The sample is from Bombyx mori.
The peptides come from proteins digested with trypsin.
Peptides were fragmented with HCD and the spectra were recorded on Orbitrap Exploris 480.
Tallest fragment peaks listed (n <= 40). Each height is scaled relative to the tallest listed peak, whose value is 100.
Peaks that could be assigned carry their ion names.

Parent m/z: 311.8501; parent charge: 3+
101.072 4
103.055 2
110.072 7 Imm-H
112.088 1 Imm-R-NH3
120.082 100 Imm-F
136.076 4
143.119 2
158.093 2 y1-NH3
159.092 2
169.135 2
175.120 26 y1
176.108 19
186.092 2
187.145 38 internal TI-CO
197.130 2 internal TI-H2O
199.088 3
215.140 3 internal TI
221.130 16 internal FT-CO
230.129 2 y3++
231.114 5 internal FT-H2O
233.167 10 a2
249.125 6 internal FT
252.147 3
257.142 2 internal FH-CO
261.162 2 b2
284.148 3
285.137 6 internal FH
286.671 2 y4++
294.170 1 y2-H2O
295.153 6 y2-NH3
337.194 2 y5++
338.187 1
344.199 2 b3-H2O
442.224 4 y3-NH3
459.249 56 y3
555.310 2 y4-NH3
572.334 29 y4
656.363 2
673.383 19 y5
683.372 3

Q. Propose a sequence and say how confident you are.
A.
- LFTIFHR (confident, 99%)

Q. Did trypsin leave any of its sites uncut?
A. It has none.

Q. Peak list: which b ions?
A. b2.